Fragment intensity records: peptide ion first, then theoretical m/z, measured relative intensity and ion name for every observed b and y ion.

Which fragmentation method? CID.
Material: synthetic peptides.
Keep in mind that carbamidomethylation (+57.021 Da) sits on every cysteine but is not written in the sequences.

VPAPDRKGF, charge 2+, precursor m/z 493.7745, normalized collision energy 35
[166.086 2.8] <y1>
[197.128 8.0] <b2>
[223.108 1.1] <y2>
[254.156 0.2] <y4 2+>
[268.166 6.2] <b3>
[311.669 0.5] <y5 2+>
[351.203 1.6] <y3>
[360.195 10.1] <y6 2+>
[365.218 0.5] <b4>
[382.724 4.6] <b7 2+>
[395.714 16.7] <y7 2+>
[411.235 10.0] <b8 2+>
[444.240 100.0] <y8 2+>
[480.245 7.2] <b5>
[507.304 6.0] <y4>
[622.331 1.7] <y5>
[636.346 0.8] <b6>
[719.383 34.3] <y6>
[764.441 2.1] <b7>
[790.421 18.2] <y7>
[821.463 1.9] <b8>
[887.473 2.9] <y8>

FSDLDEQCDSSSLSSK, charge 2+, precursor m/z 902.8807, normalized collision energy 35
[321.177 23.7] <y3>
[350.135 15.1] <b3>
[405.696 0.2] <y8 2+>
[434.261 9.8] <y4>
[463.219 7.4] <b4>
[521.293 18.7] <y5>
[549.740 0.9] <y10 2+>
[578.246 20.9] <b5>
[608.325 25.1] <y6>
[614.262 4.5] <y11 2+>
[671.775 6.0] <y12 2+>
[695.357 35.0] <y7>
[707.288 16.1] <b6>
[728.317 10.8] <y13 2+>
[785.831 17.8] <y14 2+>
[810.384 40.8] <y8>
[829.346 8.1] <y15 2+>
[835.347 23.8] <b7>
[970.415 100.0] <y9>
[995.378 10.2] <b8>
[1098.473 70.4] <y10>
[1110.404 17.8] <b9>
[1197.436 6.7] <b10>
[1227.516 61.7] <y11>
[1284.469 6.2] <b11>
[1342.543 74.9] <y12>
[1371.500 4.1] <b12>
[1455.627 10.5] <y13>
[1484.585 14.7] <b13>
[1570.654 5.3] <y14>
[1571.617 8.6] <b14>
[1657.686 0.8] <y15>
[1658.649 3.3] <b15>

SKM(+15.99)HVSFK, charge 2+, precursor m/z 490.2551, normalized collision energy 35
[147.113 5.6] <y1>
[216.134 31.0] <b2>
[250.618 0.4] <b4 2+>
[294.181 14.6] <y2>
[300.152 0.9] <b5 2+>
[309.174 0.9] <y5 2+>
[343.668 1.1] <b6 2+>
[363.170 13.6] <b3>
[381.213 46.9] <y3>
[382.692 12.1] <y6 2+>
[417.202 8.5] <b7 2+>
[446.739 16.1] <y7 2+>
[480.282 16.8] <y4>
[500.229 9.3] <b4>
[599.297 43.5] <b5>
[617.341 49.7] <y5>
[686.329 14.9] <b6>
[764.376 100.0] <y6>
[833.397 34.5] <b7>
[892.471 0.3] <y7>

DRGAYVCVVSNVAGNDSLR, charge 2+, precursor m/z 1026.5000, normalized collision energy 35
[329.157 0.2] <b3>
[375.235 9.2] <y3>
[400.194 0.9] <b4>
[473.241 0.8] <y9 2+>
[490.262 0.8] <y4>
[554.266 0.4] <b10 2+>
[563.257 1.1] <b5>
[566.291 0.2] <y11 2+>
[604.305 0.8] <y5>
[611.288 0.9] <b11 2+>
[660.822 0.4] <b12 2+>
[661.326 2.5] <y6>
[662.326 1.4] <b6>
[695.841 0.4] <y13 2+>
[696.340 0.2] <b13 2+>
[724.851 0.6] <b14 2+>
[732.363 4.7] <y7>
[745.375 0.5] <y14 2+>
[822.356 2.5] <b7>
[826.907 0.2] <y15 2+>
[831.432 1.9] <y8>
[839.386 1.0] <b16 2+>
[862.425 1.0] <y16 2+>
[882.902 0.8] <b17 2+>
[921.425 3.1] <b8>
[939.444 1.0] <b18 2+>
[945.475 2.4] <y9>
[968.987 100.0] <y18 2+>
[1020.493 0.8] <b9>
[1032.507 3.4] <y10>
[1107.525 1.8] <b10>
[1131.575 5.1] <y11>
[1221.568 3.0] <b11>
[1230.644 3.3] <y12>
[1320.636 4.0] <b12>
[1390.674 5.5] <y13>
[1391.674 4.3] <b13>
[1448.695 2.0] <b14>
[1489.743 2.6] <y14>
[1562.738 6.0] <b15>
[1652.806 1.5] <y15>
[1677.765 23.3] <b16>
[1723.843 0.5] <y16>
[1764.797 1.6] <b17>
[1780.865 5.5] <y17>
[1877.881 3.1] <b18>

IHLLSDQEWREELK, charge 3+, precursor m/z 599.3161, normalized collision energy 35
[182.621 0.1] <b3 2+>
[195.123 0.1] <y3 2+>
[239.163 0.1] <b4 2+>
[251.150 25.7] <b2>
[260.197 8.6] <y2>
[340.192 0.2] <b6 2+>
[364.234 13.7] <b3>
[389.239 0.7] <y3>
[404.222 0.1] <b7 2+>
[430.735 6.0] <y6 2+>
[468.743 0.4] <b8 2+>
[477.318 2.4] <b4>
[495.256 0.3] <y7 2+>
[518.282 0.7] <y4>
[559.285 12.0] <y8 2+>
[561.783 66.5] <b9 2+>
[564.350 0.8] <b5>
[616.799 2.2] <y9 2+>
[639.833 0.9] <b10 2+>
[660.315 8.4] <y10 2+>
[674.383 0.5] <y5>
[679.377 5.1] <b6>
[704.354 1.7] <b11 2+>
[716.857 30.4] <y11 2+>
[768.876 33.5] <b12 2+>
[773.399 100.0] <y12 2+>
[807.436 0.7] <b7>
[825.418 5.2] <b13 2+>
[841.928 2.9] <y13 2+>
[860.462 1.4] <y6>
[936.479 1.8] <b8>
[989.505 0.5] <y7>
[1117.564 0.6] <y8>
[1122.558 0.3] <b9>
[1232.591 0.1] <y9>
[1278.659 0.1] <b10>
[1319.623 0.2] <y10>
[1536.744 0.1] <b12>

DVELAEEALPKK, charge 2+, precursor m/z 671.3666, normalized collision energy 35
[215.103 17.8] <b2>
[275.208 4.7] <y2>
[343.216 1.1] <y6 2+>
[344.145 35.5] <b3>
[372.261 81.3] <y3>
[407.737 0.4] <y7 2+>
[443.256 3.3] <y8 2+>
[457.229 20.0] <b4>
[485.345 37.2] <y4>
[499.798 16.0] <y9 2+>
[528.266 19.5] <b5>
[556.382 26.2] <y5>
[564.319 44.8] <y10 2+>
[598.314 0.6] <b11 2+>
[613.853 23.1] <y11 2+>
[657.309 12.6] <b6>
[685.424 25.2] <y6>
[786.352 16.3] <b7>
[814.467 62.6] <y7>
[857.389 54.9] <b8>
[885.504 100.0] <y8>
[970.473 46.3] <b9>
[998.588 45.1] <y9>
[1067.526 1.5] <b10>
[1127.631 26.1] <y10>
[1195.620 1.0] <b11>
[1226.699 0.1] <y11>

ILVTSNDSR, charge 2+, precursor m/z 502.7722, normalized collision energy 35
[175.119 0.7] <y1>
[227.175 42.7] <b2>
[246.114 0.1] <y4 2+>
[262.151 8.9] <y2>
[289.630 0.1] <y5 2+>
[326.244 15.9] <b3>
[377.178 1.7] <y3>
[389.688 12.4] <y7 2+>
[427.292 7.1] <b4>
[446.230 2.1] <y8 2+>
[491.221 6.1] <y4>
[514.324 1.1] <b5>
[578.253 17.2] <y5>
[628.366 0.7] <b6>
[679.301 57.2] <y6>
[743.393 7.1] <b7>
[778.369 100.0] <y7>
[830.425 0.3] <b8>
[891.453 3.2] <y8>

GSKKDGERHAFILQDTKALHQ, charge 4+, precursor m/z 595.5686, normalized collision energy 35
[172.764 0.1] <b5 3+>
[191.771 0.1] <b6 3+>
[199.113 0.2] <y3 2+>
[199.455 0.2] <y5 3+>
[201.129 0.1] <b4 2+>
[233.138 0.3] <y6 3+>
[271.480 0.1] <y7 3+>
[273.156 0.4] <b3>
[284.135 3.3] <y2>
[287.153 0.1] <b6 2+>
[314.166 0.1] <y8 3+>
[332.505 0.3] <b9 3+>
[349.203 11.1] <y6 2+>
[356.184 0.2] <b10 3+>
[389.556 0.4] <y10 3+>
[397.219 1.5] <y3>
[401.251 0.7] <b4>
[405.207 1.0] <b11 3+>
[406.717 1.2] <y7 2+>
[429.725 1.2] <b8 2+>
[438.579 0.2] <y11 3+>
[442.902 1.3] <b12 3+>
[462.258 2.0] <y12 3+>
[468.257 7.1] <y4>
[470.746 1.6] <y8 2+>
[498.254 3.0] <b9 2+>
[516.278 3.2] <b5>
[523.283 3.0] <b14 3+>
[527.288 2.1] <y9 2+>
[533.773 3.5] <b10 2+>
[559.978 5.7] <y14 3+>
[561.625 1.8] <b15 3+>
[573.299 0.8] <b6>
[583.830 1.5] <y10 2+>
[595.308 0.1] <b16 3+>
[596.352 0.1] <y5>
[607.307 4.0] <b11 2+>
[657.364 1.5] <y11 2+>
[660.341 2.7] <y17 3+>
[663.849 8.2] <b12 2+>
[692.883 1.5] <y12 2+>
[697.399 7.8] <y6>
[699.380 3.4] <b19 3+>
[702.342 0.8] <b7>
[720.391 6.6] <b13 2+>
[745.738 100.0] <y19 3+>
[761.412 2.6] <y13 2+>
[774.749 0.2] <y20 3+>
[784.421 6.3] <b14 2+>
[812.426 5.1] <y7>
[839.463 0.2] <y14 2+>
[841.934 37.0] <b15 2+>
[858.443 0.5] <b8>
[892.458 3.7] <b16 2+>
[932.495 0.4] <y16 2+>
[940.485 1.5] <y8>
[956.505 0.3] <b17 2+>
[990.008 0.5] <y17 2+>
[995.502 0.3] <b9>
[1048.566 1.1] <b19 2+>
[1053.569 0.7] <y9>
[1066.539 0.2] <b10>
[1117.095 0.1] <b20 2+>
[1161.619 0.1] <y20 2+>
[1166.653 0.1] <y10>
[1213.607 0.1] <b11>
[1313.721 0.1] <y11>
[1326.691 0.1] <b12>
[1384.758 0.1] <y12>
[1439.775 0.1] <b13>
[1567.834 0.1] <b14>

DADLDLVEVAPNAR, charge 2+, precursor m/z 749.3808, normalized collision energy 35
[246.156 0.4] <y2>
[302.098 1.7] <b3>
[360.199 0.8] <y3>
[415.182 2.0] <b4>
[428.238 0.2] <y8 2+>
[457.252 100.0] <y4>
[528.289 64.3] <y5>
[530.209 4.3] <b5>
[542.293 0.2] <y10 2+>
[627.357 24.2] <y6>
[643.293 12.7] <b6>
[656.349 0.7] <y12 2+>
[691.867 0.9] <y13 2+>
[742.362 0.6] <b7>
[756.400 25.6] <y7>
[855.468 17.4] <y8>
[871.404 15.0] <b8>
[968.552 4.8] <y9>
[970.473 48.9] <b9>
[1041.510 78.6] <b10>
[1083.579 5.3] <y10>
[1138.563 0.6] <b11>
[1196.663 0.4] <y11>
[1252.606 0.2] <b12>
[1311.690 0.1] <y12>
[1323.643 1.7] <b13>

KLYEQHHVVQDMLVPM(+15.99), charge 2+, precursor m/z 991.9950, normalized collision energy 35
[362.174 1.0] <y3>
[405.250 1.6] <b3>
[475.258 1.9] <y4>
[518.272 1.0] <b8 2+>
[534.292 3.3] <b4>
[606.299 8.1] <y5>
[661.323 3.5] <y11 2+>
[662.351 4.3] <b5>
[689.349 6.8] <b11 2+>
[721.326 9.1] <y6>
[725.352 5.1] <y12 2+>
[799.410 8.0] <b6>
[811.411 29.8] <b13 2+>
[849.384 9.5] <y7>
[860.946 100.0] <b14 2+>
[871.405 8.8] <y14 2+>
[909.472 72.5] <b15 2+>
[936.469 6.5] <b7>
[948.453 19.1] <y8>
[1035.537 7.0] <b8>
[1134.605 2.5] <b9>
[1184.580 1.5] <y10>
[1262.664 7.0] <b10>
[1321.639 1.6] <y11>
[1377.691 5.1] <b11>
[1449.698 1.1] <y12>
[1508.731 1.5] <b12>
[1578.740 0.4] <y13>
[1621.816 4.3] <b13>
[1720.884 46.3] <b14>
[1741.804 0.2] <y14>
[1817.937 1.0] <b15>
[1854.888 0.4] <y15>